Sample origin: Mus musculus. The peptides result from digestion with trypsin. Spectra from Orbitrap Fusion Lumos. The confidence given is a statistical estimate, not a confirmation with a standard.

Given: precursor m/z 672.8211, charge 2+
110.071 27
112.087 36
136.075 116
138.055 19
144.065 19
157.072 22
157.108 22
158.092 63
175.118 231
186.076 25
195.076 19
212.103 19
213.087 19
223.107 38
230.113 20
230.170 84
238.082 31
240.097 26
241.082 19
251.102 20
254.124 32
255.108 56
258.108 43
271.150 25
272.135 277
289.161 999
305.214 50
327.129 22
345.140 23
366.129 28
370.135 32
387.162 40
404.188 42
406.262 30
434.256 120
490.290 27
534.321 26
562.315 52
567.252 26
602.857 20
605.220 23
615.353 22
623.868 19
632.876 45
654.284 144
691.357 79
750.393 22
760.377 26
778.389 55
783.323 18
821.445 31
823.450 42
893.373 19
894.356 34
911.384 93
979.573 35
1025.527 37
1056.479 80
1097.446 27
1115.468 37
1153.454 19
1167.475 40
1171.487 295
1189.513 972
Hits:
  [TMTpro]-EQESYDNR (confidence 0.99)
Formula: C49[13C]7H86N14[15N]2O22
Monoisotopic mass: 1343.6278 Da
Share of listed intensity explained: 58%
Bond coverage: 7 of 7
Source protein: Corepressor interacting with RBPJ 1 (Cir1, Q9DA19)
Taxon: Mus musculus
Neutral mass: 1343.628 Da
Stretches of unproven order: none
Annotation: 289.161 is y2 | 272.135 is y2-NH3 | 175.118 is y1 | 654.284 is y5 | 434.256 is b1 | 136.075 is immonium Y | 911.384 is y7 | 1056.479 is b6 | 691.357 is b3 | 158.092 is y1-NH3 | 778.389 is b4 | 562.315 is b2 | 305.214 is intact tag | 258.108 is internal QE | 404.188 is y3 | 387.162 is y3-NH3 | 223.107 is internal SY-CO | 112.087 is immonium R-NH3 | 894.356 is y7-NH3 | 406.262 is a1 | 366.129 is internal SYD | 534.321 is a2 | 567.252 is y4 | 240.097 is internal QE-H2O | 760.377 is b4-H2O | 271.150 is y2-H2O | 345.140 is internal QES | 327.129 is internal QES-H2O | 157.108 is y1-H2O | 750.393 is a4 | 251.102 is internal SY | 230.113 is internal QE-CO | 893.373 is y7-H2O | 783.323 is y6